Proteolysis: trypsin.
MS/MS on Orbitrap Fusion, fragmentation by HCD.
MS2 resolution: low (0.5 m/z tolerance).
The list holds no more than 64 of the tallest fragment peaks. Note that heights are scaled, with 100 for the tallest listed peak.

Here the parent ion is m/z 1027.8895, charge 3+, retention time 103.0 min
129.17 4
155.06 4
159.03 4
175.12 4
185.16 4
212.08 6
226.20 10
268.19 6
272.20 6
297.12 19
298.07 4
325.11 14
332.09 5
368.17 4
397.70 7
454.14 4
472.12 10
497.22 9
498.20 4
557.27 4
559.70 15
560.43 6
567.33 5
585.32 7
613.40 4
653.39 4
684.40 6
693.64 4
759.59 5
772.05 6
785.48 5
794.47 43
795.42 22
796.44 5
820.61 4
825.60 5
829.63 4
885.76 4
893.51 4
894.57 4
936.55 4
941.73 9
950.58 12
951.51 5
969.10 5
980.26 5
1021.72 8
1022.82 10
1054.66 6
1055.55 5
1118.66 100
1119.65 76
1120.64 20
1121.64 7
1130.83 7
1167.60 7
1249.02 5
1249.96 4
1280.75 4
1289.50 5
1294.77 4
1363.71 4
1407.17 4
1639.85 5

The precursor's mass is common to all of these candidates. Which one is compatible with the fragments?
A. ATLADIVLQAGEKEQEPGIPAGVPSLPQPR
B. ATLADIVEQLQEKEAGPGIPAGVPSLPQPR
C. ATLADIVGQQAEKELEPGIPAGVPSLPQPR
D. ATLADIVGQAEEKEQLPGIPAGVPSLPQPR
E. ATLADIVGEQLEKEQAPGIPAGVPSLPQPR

The answer is B, ATLADIVEQLQEKEAGPGIPAGVPSLPQPR. b and y ions matched: 16 for A, 21 for B, 16 for C, 16 for D and 16 for E.

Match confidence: almost certain
Explained peaks: 175.12 = y1; 272.20 = y2; 497.22 = y4; 794.47 = y7; 893.51 = y8; 950.58 = y9; 1021.72 = y10; 1118.66 = y11; 559.70 = y11(2+); 693.64 = y14(2+); 472.12 = b5; 585.32 = b6; 684.40 = b7; 1054.66 = b10; 1639.85 = b15; 820.61 = b15(2+); 155.06 = b2-H2O; 268.19 = b3-H2O; 567.33 = b6-H2O; 1294.77 = b12-NH3; 941.73 = y19-H2O(2+) or b9; 498.20 = y4 iso1; 951.51 = y9 iso1; 1055.55 = b10 iso1; 1119.65 = y11 iso1